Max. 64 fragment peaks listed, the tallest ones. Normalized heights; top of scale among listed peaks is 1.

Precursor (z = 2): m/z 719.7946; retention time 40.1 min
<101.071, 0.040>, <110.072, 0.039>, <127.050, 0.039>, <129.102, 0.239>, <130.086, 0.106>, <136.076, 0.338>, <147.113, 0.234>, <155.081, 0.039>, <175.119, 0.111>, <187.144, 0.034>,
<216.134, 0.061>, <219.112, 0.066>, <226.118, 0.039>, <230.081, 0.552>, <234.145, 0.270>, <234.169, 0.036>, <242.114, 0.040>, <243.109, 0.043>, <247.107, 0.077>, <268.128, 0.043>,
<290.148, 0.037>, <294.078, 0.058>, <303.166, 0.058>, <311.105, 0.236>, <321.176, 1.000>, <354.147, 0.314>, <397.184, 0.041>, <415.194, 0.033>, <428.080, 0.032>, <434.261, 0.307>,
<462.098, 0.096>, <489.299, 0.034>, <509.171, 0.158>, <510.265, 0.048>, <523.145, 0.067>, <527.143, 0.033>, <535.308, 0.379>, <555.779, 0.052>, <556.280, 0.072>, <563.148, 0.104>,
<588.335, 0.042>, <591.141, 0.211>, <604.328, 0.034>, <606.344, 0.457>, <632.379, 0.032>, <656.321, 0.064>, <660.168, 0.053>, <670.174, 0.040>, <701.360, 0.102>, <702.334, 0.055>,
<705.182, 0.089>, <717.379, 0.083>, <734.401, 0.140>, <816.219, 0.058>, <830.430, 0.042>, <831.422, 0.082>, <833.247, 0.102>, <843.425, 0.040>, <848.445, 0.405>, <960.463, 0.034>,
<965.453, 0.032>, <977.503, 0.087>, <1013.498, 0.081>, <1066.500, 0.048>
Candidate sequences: {"YM[+15.9949]C[+47.9847]ENQATISSK": "90%"}
Modifications: oxidation on M2 and trioxidation on C3
Theoretical neutral mass: 1437.5752 Da
Explained intensity: 69%
Cleavages seen: 10 of 11
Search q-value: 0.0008
From protein: Albumin (Alb, P07724)
Measured neutral mass: 1437.575 Da
Order not shown by the fragments: Y1-M2
Ion assignments:
imm Q	101.071
y1-H2O	129.102
y1-NH3	130.086
imm Y	136.076
y1	147.113
y2-H2O	216.134
y2	234.145
internal NQ	243.109
b2-CH4SO	247.107
y3-H2O	303.166
b2	311.105
y3	321.176
internal NQAT	415.194
internal M[+15.9949]C[+47.9847]E	428.080
y4	434.261
b3	462.098
internal C[+47.9847]ENQ	523.145
b4-CH4SO	527.143
y5	535.308
a4	563.148
y6-H2O	588.335
b4	591.141
y6	606.344
b5	705.182
y7-NH3	717.379
y7	734.401
b6-NH3	816.219
y8-H2O	830.430
y8-NH3	831.422
b6	833.247
y8	848.445
y9-NH3	960.463

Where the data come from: The sample is from Mus musculus. Sample details: genotype: wild type; material: bladder; extract: integral membrane fraction (carbonate-extracted); time: adult. The protease used was trypsin.